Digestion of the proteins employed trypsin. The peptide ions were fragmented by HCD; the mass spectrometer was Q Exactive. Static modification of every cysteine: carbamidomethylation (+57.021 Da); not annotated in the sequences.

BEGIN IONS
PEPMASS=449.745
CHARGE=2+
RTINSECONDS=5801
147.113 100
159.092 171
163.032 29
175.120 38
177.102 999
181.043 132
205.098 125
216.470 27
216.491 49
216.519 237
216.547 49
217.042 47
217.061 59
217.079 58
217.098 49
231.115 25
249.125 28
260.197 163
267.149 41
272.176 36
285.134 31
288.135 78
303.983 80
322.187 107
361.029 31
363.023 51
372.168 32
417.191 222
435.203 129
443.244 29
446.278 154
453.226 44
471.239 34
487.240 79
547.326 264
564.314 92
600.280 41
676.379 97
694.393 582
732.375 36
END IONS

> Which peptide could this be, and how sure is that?
GFFTWLK (99%)

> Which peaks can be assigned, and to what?
147.113 y1+ | 159.092 imm W | 177.102 a2+ | 205.098 b2+ | 231.115 int FT-H2O | 249.125 int FT | 260.197 y2+ | 288.135 int TW | 435.203 b4-H2O+ | 446.278 y3+ | 547.326 y4+ | 676.379 y5-H2O+ | 694.393 y5+
Likely co-fragmented peptide: HFSVEGQLEFR (3+), giving 175.120 y1+ | 285.134 b2+ | 322.187 y2+ | 372.168 b3+ | 471.239 b4+ | 564.314 y4+ | 600.280 b5+